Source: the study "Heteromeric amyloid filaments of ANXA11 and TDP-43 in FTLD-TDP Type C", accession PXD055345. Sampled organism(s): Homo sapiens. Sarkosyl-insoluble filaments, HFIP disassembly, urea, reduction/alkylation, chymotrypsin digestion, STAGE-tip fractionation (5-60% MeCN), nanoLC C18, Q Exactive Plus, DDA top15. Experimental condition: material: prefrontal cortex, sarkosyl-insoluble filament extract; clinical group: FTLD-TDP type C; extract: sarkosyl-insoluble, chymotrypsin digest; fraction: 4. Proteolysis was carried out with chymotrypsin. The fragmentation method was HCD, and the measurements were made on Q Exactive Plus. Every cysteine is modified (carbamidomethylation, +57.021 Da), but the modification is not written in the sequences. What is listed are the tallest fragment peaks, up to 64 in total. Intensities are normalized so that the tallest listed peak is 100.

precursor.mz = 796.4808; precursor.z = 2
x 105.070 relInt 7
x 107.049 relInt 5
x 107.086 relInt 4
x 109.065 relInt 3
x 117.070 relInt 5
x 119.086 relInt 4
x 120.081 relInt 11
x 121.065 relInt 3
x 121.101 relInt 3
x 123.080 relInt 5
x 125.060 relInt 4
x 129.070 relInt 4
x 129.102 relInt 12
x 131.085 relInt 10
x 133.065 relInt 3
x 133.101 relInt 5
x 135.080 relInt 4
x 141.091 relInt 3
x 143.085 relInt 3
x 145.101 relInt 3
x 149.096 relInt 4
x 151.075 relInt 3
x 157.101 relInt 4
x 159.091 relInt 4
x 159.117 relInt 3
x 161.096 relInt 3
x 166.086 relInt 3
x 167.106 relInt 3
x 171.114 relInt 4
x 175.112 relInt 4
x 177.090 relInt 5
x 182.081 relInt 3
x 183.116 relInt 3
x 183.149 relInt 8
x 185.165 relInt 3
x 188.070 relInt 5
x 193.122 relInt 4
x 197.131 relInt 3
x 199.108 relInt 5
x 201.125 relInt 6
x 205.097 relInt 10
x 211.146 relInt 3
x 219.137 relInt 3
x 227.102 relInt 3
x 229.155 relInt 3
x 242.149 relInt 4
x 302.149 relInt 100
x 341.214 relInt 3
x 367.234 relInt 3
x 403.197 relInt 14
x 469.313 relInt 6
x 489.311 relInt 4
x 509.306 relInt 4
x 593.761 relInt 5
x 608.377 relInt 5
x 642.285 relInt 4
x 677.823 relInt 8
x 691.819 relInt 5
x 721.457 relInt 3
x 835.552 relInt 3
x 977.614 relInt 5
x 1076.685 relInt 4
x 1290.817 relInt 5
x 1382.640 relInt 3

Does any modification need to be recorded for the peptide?
No, nothing to report.

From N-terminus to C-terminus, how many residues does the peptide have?
It contains 15 residues.

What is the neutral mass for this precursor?
Mass (neutral) 1590.947 Da, computed as (m/z − 1.00728) × 2.

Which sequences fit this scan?
VLKQPIGVAAVITPW
Est. probability: 99%
Competing matches: none

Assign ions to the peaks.
302.15 (y2), 403.20 (y3), 205.10 (y1), 469.31 (b4), 199.11 (int(TP)), 977.61 (b10), 1290.82 (b13), 1076.69 (b11), 171.11 (int(IG)), 242.15 (int(VAA)), 159.09 (imm(W)), 509.31 (int(PIGVAA)), 489.31 (b10 2+), 185.17 (a2), 367.23 (int(PIGV))